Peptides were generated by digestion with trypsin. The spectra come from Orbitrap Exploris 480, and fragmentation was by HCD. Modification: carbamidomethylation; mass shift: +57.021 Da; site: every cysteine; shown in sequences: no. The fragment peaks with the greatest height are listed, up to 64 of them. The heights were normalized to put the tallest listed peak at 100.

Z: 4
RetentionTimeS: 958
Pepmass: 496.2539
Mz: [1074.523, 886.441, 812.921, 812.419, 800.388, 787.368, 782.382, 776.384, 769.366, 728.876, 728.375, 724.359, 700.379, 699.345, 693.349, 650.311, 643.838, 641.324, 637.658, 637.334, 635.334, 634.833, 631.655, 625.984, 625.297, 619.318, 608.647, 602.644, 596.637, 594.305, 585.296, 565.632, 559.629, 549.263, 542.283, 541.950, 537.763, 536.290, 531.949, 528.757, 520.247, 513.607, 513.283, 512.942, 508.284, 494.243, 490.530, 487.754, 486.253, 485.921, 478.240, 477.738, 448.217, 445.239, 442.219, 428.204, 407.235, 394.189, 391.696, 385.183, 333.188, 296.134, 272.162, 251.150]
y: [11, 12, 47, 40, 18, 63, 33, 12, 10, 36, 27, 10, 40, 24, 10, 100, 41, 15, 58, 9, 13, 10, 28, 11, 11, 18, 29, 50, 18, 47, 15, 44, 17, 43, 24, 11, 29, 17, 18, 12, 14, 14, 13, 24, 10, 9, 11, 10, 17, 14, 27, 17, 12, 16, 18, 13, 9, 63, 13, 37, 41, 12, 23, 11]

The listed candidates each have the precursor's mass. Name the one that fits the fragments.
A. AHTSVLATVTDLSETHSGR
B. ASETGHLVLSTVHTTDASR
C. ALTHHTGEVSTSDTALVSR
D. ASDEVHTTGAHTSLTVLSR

Which one? B, ASETGHLVLSTVHTTDASR. The b and y ions that match come to 2 for A, 18 for B, 1 for C and 2 for D.

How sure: very strong, 99%
Peak labels:
251.150  int. HL
296.134  int. TGH
333.188  y3
385.183  y7-H2O++
394.189  y7++
448.217  y4
494.243  y9++
512.942  y14+++
528.757  y10-H2O++
531.949  y15+++
537.763  y10++
549.263  y5
565.632  y16+++
585.296  y11-H2O++
594.305  y11++
608.647  y17+++
634.833  y12-H2O++
635.334  y12-NH3++
637.658  y18+++
643.838  y12++
650.311  y6
700.379  y13++
769.366  y7-H2O
787.368  y7
886.441  y8
1074.523  y10